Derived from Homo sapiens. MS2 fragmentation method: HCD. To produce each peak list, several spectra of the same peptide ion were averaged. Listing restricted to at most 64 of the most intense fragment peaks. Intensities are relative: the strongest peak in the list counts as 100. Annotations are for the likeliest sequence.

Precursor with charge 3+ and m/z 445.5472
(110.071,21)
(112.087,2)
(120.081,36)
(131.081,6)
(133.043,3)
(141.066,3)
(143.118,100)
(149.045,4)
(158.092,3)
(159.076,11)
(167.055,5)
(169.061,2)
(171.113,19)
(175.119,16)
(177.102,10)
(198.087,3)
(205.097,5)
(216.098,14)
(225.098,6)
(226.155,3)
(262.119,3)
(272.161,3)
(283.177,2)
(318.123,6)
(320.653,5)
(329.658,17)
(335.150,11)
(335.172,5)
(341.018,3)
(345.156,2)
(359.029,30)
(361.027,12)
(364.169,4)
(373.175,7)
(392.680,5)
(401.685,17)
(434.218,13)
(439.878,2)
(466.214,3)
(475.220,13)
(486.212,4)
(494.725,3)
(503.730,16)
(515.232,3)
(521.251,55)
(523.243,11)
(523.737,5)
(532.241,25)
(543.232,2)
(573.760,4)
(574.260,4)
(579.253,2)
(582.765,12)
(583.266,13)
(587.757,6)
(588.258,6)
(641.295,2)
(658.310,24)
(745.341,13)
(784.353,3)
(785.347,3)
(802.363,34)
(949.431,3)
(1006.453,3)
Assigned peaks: 175.12 y1, 335.15 y2, 434.22 y3, 521.25 y4, 658.31 y5, 329.66 y5^2, 745.34 y6, 373.18 y6^2, 802.36 y7, 401.69 y7^2, 949.43 y8, 475.22 y8^2, 1006.45 y9, 503.73 y9^2, 532.24 y10^2, 582.77 y11^2, 171.11 b2, 272.16 b3, 158.09 y1-NH3, 318.12 y2-NH3, 320.65 y5-H2O^2, 364.17 y6-H2O^2, 784.35 y7-H2O, 392.68 y7-H2O^2, 466.21 y8-H2O^2, 494.73 y9-H2O^2, 573.76 y11-H2O^2, 143.12 a2, 131.08 int TG-CO, 141.07 int TG-H2O, 159.08 int TG, 177.10 int GF-CO, 198.09 int TGG-H2O, 205.10 int GF, 216.10 int TGG, 225.10 int SH, 262.12 int GGF, 110.07 imm H, 112.09 imm R-NH3, 120.08 imm F, 133.04 imm C(cam), 574.26 y11-H2O^2 iso1, 583.27 y11^2 iso1
Top hit: GLTGGFGSHSVC(cam)R, probability 0.99
Mods: carbamidomethylation on C12
Molecular formula: C55H87N19O18S
Theoretical neutral mass: 1333.6197 Da
Explained intensity: 83%
Bond coverage: 11 of 12
Order taken from the database: G1-L2